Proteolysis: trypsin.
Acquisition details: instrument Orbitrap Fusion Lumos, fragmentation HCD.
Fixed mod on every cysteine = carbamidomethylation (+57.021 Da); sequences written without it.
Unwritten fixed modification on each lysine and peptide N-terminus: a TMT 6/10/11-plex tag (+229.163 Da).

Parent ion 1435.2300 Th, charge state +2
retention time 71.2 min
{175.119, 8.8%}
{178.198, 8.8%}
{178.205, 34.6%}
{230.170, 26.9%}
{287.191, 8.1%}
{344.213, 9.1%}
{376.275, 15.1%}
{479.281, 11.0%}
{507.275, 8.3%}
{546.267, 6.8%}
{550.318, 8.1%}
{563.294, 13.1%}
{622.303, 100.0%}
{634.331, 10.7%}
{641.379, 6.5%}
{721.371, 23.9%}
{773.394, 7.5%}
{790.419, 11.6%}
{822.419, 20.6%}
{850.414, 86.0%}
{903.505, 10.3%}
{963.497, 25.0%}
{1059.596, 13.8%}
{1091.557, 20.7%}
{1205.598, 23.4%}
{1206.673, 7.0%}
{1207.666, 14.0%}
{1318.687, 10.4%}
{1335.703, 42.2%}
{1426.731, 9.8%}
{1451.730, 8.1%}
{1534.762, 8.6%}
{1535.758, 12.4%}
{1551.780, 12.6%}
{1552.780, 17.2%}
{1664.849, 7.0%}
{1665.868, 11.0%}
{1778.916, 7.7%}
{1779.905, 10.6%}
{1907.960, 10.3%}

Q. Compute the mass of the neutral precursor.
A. 2868.445 Da, found by subtracting 1.00728 from the m/z and multiplying the difference by 2.

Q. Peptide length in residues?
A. The peptide has 25 residues.

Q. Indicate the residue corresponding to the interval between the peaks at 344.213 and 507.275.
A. The spacing comes out at 163.062. That corresponds to tyrosine (Y), residue mass 163.063.

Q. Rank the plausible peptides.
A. GGYDVEIQNITDEFGVLGVAGPYAR
Reliability: 99%

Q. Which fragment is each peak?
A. y(1) 175.119, cleaved tag 230.170, b(1) 287.191, b(2) 344.213, a(3) 479.281, b(3) 507.275, y(5)-17 546.267, y(5) 563.294, b(4) 622.303, y(6) 634.331, b(5) 721.371, y(8)-17 773.394, y(8) 790.419, a(6) 822.419, b(6) 850.414, y(9) 903.505, b(7) 963.497, y(11) 1059.596, b(8) 1091.557, b(9) 1205.598, y(12) 1206.673, b(10) 1318.687, y(13) 1335.703, b(12) 1534.762, b(12) isotope 1535.758, y(15) 1551.780, y(15) isotope 1552.780, y(16) 1664.849, y(17) 1778.916, y(17) isotope 1779.905